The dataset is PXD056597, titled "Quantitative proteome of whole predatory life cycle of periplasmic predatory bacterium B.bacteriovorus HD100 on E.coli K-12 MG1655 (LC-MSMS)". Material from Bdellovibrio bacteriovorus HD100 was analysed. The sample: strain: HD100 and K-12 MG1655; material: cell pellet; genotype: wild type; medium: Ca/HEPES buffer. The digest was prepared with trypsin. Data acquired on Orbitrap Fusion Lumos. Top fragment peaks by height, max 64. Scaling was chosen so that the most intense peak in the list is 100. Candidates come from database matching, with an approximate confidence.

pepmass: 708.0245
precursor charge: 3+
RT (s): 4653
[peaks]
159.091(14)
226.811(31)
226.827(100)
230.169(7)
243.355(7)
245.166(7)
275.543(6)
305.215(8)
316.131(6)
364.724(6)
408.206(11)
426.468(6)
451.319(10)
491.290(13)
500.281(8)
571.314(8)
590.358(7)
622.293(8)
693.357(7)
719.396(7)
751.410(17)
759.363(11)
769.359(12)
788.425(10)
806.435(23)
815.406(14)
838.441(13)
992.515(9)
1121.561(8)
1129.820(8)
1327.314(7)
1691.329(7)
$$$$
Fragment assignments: 500.281 y4, 571.314 y5 +A, 815.406 y7 +PM(ox), 408.206 y7^2, 491.290 b1 +(tmtpro)-W, 590.358 b2 +V, 719.396 b3 +E, 806.435 b4 +S, 992.515 b5 +W, 1121.561 b6 +E, 751.410 y7-CH4SO, 838.441 y8-CH4SO, 788.425 b4-H2O, 316.131 PM(ox)A internal, 159.091 imm W, 305.215 cleaved tag
Shortlist: {"(tmtpro)-WVESWEVSPM(ox)APVER": "99%"}
PTMs: a TMTpro tag on the N-terminus and oxidation on M10; Formula: C90[13C]7H145N21[15N]2O28S; Monoisotopic mass: 2121.0526 Da; Intensity explained: 42%; Bonds covered: 9 of 14; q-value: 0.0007; From protein: Putative disulphide-isomerase (Bd1341, Q6MNB8); Species: Bdellovibrio bacteriovorus; Residues whose order the peaks leave open: V7-S8, P9-M10, P12-R15